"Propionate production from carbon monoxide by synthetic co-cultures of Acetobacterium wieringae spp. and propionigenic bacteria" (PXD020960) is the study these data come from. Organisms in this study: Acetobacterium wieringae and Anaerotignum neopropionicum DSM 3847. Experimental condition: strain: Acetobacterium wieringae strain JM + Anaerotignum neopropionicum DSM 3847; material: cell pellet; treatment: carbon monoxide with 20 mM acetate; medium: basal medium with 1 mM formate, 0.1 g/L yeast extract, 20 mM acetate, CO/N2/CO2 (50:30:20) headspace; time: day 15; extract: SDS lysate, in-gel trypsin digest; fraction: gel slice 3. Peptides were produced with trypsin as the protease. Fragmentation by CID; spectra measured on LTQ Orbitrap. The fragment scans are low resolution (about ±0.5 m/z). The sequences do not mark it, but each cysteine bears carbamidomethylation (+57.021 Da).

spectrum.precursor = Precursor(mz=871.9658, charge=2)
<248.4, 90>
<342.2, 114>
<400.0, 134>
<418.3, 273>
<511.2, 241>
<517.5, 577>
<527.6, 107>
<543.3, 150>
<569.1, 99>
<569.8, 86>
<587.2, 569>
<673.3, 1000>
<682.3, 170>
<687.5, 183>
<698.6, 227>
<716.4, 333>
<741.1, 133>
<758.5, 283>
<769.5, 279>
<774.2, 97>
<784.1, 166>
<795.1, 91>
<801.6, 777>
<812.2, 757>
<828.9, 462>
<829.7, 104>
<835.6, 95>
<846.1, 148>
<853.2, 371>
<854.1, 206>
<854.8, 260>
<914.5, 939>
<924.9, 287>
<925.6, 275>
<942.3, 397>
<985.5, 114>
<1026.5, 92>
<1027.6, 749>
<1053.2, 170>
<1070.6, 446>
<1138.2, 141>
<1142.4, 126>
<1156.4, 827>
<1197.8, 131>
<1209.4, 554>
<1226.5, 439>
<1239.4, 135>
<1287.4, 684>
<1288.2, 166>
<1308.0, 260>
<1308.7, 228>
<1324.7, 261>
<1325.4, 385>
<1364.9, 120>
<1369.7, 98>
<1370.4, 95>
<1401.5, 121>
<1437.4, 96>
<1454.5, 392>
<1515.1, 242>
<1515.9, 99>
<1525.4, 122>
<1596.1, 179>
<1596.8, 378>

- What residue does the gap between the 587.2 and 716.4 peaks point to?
  Between the peaks lies a gap of 129.2, matching glutamate (E), for which the residue mass is 129.0.

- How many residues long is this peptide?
  16 residues.

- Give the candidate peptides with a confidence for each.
  NINNMEIIQGVVEAAK, probability 99%

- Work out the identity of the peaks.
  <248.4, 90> unassigned
<342.2, 114> b(3)
<400.0, 134> unassigned
<418.3, 273> y(4)
<511.2, 241> unassigned
<517.5, 577> y(5)
<527.6, 107> unassigned
<543.3, 150> unassigned
<569.1, 99> b(5)-18
<569.8, 86> unassigned
<587.2, 569> b(5)
<673.3, 1000> y(7)
<682.3, 170> unassigned
<687.5, 183> unassigned
<698.6, 227> unassigned
<716.4, 333> b(6)
<741.1, 133> unassigned
<758.5, 283> y(14)^2
<769.5, 279> unassigned
<774.2, 97> unassigned
<784.1, 166> unassigned
<795.1, 91> unassigned
<801.6, 777> y(8)
<812.2, 757> b(7)-17
<828.9, 462> unassigned
<829.7, 104> unassigned
<835.6, 95> unassigned
<846.1, 148> unassigned
<853.2, 371> unassigned
<854.1, 206> unassigned
<854.8, 260> unassigned
<914.5, 939> y(9)
<924.9, 287> unassigned
<925.6, 275> unassigned
<942.3, 397> b(8)
<985.5, 114> unassigned
<1026.5, 92> unassigned
<1027.6, 749> y(10)
<1053.2, 170> unassigned
<1070.6, 446> b(9)
<1138.2, 141> unassigned
<1142.4, 126> unassigned
<1156.4, 827> y(11)
<1197.8, 131> unassigned
<1209.4, 554> unassigned
<1226.5, 439> b(11)
<1239.4, 135> unassigned
<1287.4, 684> y(12)
<1288.2, 166> unassigned
<1308.0, 260> unassigned
<1308.7, 228> b(12)-17
<1324.7, 261> unassigned
<1325.4, 385> unassigned
<1364.9, 120> unassigned
<1369.7, 98> unassigned
<1370.4, 95> unassigned
<1401.5, 121> y(13)
<1437.4, 96> unassigned
<1454.5, 392> b(13)
<1515.1, 242> unassigned
<1515.9, 99> unassigned
<1525.4, 122> unassigned
<1596.1, 179> unassigned
<1596.8, 378> b(15)

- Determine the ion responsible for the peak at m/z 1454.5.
  mz=1454.5; ion=b(13); description=the first 13 residues (NINNMEIIQGVVE), charge 1+

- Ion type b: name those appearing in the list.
  b3, b5, b6, b8, b9, b11, b13 and b15.